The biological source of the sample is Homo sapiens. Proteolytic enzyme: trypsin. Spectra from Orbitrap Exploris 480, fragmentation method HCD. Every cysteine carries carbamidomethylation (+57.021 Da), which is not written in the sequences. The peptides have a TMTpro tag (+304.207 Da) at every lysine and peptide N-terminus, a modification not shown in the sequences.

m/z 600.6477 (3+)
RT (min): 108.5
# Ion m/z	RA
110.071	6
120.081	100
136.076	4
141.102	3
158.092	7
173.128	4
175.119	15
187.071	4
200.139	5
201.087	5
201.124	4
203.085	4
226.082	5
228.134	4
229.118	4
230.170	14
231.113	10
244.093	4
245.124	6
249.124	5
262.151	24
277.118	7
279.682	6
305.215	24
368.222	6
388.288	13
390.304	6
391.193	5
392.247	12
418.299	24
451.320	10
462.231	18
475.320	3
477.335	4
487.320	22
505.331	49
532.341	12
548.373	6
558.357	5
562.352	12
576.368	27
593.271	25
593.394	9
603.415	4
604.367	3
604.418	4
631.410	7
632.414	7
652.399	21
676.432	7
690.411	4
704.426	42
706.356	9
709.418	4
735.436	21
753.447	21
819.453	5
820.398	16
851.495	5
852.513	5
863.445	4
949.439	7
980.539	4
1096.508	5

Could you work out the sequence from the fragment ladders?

Charge 3+ and m/z 600.6477 put the neutral mass of the precursor at 1798.921 Da.

Start at 19.018 (water plus a proton) and follow the y series from the C-terminus:
y1 175.119: +156.101 = R
y2 262.151: +87.032 = S
y3 391.193: +129.042 = E
y4 462.231: +71.038 = A
y5 593.271: +131.040 = M
y6 706.356: +113.085 = L/I
y7 820.398: +114.042 = N
y8 949.439: +129.041 = E
y9 1096.508: +147.069 = F
From the last y ion up to MH+: 703.42 = a stretch of undetermined residues

In the b series, reading runs from the N-terminus and begins at a proton (1.007):
b1 418.299: +417.292 = L/I with the terminal +304.21
b2 505.331: +87.032 = S
b3 576.368: +71.037 = A
b4 704.426: +128.058 = Q
b5 851.495: +147.069 = F
b6 980.539: +129.044 = E

The peptide matched here is LSAQFENLMAESR; its mass is calculated as 1798.921 Da. Telling L from I takes more than these masses.

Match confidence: 99%
Fragment assignments: 120.081 = imm. F; 505.331 = b2; 704.426 = b4; 576.368 = b3; 593.271 = y5; 262.151 = y2; 305.215 = intact tag; 418.299 = b1; 487.320 = b2-H2O; 462.231 = y4; 820.398 = y7; 175.119 = y1; 706.356 = y6; 277.118 = internal FE; 676.432 = a4; 158.092 = y1-NH3; 949.439 = y8; 245.124 = y2-NH3; 548.373 = a3; 390.304 = a1; 226.082 = internal EN-H2O; 249.124 = internal FE-CO; 200.139 = internal NL-CO; 851.495 = b5; 1096.508 = y9; 201.087 = internal AE; 558.357 = b3-H2O; 391.193 = y3; 244.093 = internal EN; 477.335 = a2; 228.134 = internal NL; 203.085 = internal MA; 980.539 = b6